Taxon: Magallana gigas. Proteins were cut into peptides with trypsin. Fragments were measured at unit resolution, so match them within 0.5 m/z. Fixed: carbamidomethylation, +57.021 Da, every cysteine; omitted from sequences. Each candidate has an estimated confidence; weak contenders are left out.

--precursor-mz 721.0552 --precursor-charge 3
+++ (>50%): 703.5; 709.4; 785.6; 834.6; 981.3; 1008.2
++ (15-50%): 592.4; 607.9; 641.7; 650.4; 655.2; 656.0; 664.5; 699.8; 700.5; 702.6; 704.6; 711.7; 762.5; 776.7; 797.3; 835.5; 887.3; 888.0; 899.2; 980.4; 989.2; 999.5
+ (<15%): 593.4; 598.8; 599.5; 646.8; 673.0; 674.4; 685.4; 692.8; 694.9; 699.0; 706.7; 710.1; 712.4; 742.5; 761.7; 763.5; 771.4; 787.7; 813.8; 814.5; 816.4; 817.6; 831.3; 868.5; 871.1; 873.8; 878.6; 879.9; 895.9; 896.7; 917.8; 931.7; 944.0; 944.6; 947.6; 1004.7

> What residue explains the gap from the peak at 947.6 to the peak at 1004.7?
The two peaks differ by 57.1; this matches glycine (G), residue mass 57.0.

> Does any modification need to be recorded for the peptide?
No, nothing to report.

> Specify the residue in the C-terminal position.
K (lysine).

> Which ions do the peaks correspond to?
- 592.4: y5+
- 834.6: y7+
- 947.6: y8+
- 1004.7: y9+
- 931.7: y17++
- 989.2: y18++
- 664.5: b13++
- 785.6: b15++
- 944.0: b18++
- 1008.2: b19++
- 593.4: y5+ iso1
- 835.5: y7+ iso1

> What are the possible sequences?
ALDANTSKELNGILEGFLQK - 0.99

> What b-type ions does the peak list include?
b13, b15, b18 and b19.

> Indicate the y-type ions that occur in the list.
y5, y7, y8, y9, y17 and y18.